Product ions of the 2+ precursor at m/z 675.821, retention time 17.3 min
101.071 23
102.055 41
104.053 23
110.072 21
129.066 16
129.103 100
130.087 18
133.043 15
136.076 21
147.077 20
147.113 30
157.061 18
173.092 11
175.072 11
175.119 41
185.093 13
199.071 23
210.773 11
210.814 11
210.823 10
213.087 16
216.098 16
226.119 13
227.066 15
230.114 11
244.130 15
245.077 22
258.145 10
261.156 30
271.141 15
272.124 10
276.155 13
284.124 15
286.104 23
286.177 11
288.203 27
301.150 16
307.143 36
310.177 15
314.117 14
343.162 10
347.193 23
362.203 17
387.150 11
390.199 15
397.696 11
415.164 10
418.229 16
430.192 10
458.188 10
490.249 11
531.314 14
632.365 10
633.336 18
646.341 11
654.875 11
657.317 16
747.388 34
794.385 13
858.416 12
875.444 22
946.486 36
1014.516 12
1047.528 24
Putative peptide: SSETAQTDLAAEK
Confidence: 0.90
Other candidates: none
PTMs: none; Matched intensity: 46%; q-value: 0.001; From protein: Coiled-coil domain-containing protein 170-like (LOC116291576, A0A6P8HI49); Protein positions: 134-146
Identified fragments: 147.113 y1, 276.155 y2, 347.193 y3, 418.229 y4, 531.314 y5, 646.341 y6, 747.388 y7, 875.444 y8, 946.486 y9, 1047.528 y10, 175.072 b2, 129.103 y1-H2O, 130.087 y1-NH3, 258.145 y2-H2O, 858.416 y8-NH3, 157.061 b2-H2O, 286.104 b3-H2O, 387.150 b4-H2O, 458.188 b5-H2O, 147.077 a2, 272.124 AAE internal, 301.150 TAQ internal, 430.192 ETAQ internal, 101.071 Q immonium, 102.055 E immonium

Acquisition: The origin of the sample is Actinia fragacea. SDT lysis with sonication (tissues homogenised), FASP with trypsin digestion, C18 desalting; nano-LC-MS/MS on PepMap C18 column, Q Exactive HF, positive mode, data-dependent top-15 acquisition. The sample: extract: SDT buffer protein extract, trypsin digest. The digestion used trypsin. Measured on Q Exactive HF (HCD).